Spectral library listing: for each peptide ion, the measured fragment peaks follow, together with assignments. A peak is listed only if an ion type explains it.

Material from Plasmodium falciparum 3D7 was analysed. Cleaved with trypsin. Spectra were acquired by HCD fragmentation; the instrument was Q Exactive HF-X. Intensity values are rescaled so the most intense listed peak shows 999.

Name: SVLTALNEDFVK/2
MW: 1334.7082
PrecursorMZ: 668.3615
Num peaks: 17
120.081 441 imm. F
129.103 484 y1-H2O
159.113 999 a2
187.109 724 b2
215.139 449 int. LT
300.192 160 b3
383.231 92 b4-H2O
393.247 98 y3
454.265 63 b5-H2O
508.280 59 y4
637.316 59 y5
751.357 220 y6
864.456 222 y7
935.485 329 y8
1036.535 413 y9
1131.597 54 y10-H2O
1149.609 233 y10
Assignment confidence: near certain

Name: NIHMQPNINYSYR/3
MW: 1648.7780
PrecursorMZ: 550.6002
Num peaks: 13
136.076 999 imm. Y
200.140 605 a2
338.183 208 y2
365.193 287 b3
397.166 175 int. HMQ
425.215 427 y3
496.234 196 b4
588.279 602 y4
624.293 655 b5
685.298 236 y5-NH3
702.321 837 y5
815.399 227 y6
835.383 284 b7
Assignment confidence: near certain

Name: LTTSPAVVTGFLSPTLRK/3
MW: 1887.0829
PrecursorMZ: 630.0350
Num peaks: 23
169.098 589 int. PA
187.144 819 a2
197.129 391 b2-H2O
215.140 512 b2
268.166 636 int. PAV
306.144 165 int. TGF
357.175 142 int. TSPA
468.281 114 int. PAVVT
560.324 104 y10 2+
609.863 114 y11 2+
614.402 655 y5
701.432 815 y6
743.445 634 y14 2+
814.518 499 y7
837.472 123 y16 2+
961.590 205 y8
1018.606 729 y9
1119.654 999 y10
1201.686 44 y11-NH3
1218.722 646 y11
1317.784 132 y12
1318.787 136 y12 13C
1388.806 85 y13
Assignment confidence: near certain